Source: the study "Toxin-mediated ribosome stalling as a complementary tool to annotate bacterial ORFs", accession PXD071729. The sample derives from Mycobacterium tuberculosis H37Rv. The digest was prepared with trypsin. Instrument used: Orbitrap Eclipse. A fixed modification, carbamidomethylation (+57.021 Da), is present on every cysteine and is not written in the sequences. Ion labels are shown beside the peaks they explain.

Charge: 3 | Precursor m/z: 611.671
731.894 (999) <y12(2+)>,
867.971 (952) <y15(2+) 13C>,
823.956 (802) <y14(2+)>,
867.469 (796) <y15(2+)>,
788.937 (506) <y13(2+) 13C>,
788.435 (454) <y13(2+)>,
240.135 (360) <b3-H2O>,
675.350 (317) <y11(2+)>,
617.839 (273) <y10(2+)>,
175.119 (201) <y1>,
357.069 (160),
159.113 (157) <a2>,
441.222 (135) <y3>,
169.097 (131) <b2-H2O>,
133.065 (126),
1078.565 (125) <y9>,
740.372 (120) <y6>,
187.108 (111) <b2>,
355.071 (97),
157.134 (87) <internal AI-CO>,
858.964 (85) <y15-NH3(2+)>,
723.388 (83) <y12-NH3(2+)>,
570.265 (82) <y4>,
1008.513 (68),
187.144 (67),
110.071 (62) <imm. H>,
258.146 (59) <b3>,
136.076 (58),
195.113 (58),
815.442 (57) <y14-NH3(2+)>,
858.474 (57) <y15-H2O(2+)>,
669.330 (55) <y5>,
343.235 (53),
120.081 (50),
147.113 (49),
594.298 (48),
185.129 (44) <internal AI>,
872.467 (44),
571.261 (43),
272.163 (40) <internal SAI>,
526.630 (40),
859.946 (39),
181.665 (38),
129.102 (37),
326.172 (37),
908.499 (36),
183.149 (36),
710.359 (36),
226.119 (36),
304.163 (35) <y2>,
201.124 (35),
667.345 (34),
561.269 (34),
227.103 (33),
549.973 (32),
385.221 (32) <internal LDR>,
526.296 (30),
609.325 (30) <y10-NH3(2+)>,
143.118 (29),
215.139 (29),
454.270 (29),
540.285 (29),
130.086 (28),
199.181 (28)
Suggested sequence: VSAILDRPLQAVEHER
ID confidence: secure, 99%
Monoisotopic mass: 1831.9904 Da
Matched intensity: 82%
Bond coverage: 13 of 15
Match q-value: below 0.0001
Organism: Mycobacterium tuberculosis
Neutral mass: 1831.991 Da
Order taken from the database: P8-Q10